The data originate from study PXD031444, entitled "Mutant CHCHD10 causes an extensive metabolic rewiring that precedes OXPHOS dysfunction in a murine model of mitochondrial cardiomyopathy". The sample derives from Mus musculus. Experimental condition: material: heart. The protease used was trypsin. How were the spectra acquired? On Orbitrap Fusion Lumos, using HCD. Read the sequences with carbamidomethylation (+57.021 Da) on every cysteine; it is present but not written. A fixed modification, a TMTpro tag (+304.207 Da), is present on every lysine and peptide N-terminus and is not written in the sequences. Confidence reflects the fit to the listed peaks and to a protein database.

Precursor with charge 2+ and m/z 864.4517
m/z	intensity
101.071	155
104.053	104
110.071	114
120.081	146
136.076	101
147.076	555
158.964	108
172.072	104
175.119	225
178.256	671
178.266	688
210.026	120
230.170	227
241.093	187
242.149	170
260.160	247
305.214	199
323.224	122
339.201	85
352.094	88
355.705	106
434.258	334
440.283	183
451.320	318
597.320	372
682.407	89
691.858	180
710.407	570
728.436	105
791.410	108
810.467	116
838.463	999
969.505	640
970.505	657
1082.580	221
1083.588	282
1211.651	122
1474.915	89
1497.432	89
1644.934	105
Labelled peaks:
ion	m/z
y1 +Q	147.08
y2 +L	260.16
b1 +E	434.26
b2 +Y	597.32
b3 +L	710.41
b4 +Q	838.46
b5 +M	969.51
b6 +L	1082.58
y2-H2O	242.15
a3	682.41
a4	810.47
int. NG	172.07
imm. Q	101.07
imm. M	104.05
imm. Y	136.08
intact tag	305.21
b5 isotope	970.51
b6 isotope	1083.59
Peptide: EYLQMLQNGSLQ
P(correct): 99%
Could also be: none
Modifications: only the fixed ones; Formula: C69[13C]7H123N17[15N]2O24S; Calculated monoisotopic mass: 1726.8885 Da; Bond coverage: 8 of 11; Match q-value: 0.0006; Species: Mus musculus; Order not shown by the fragments: Q7-S10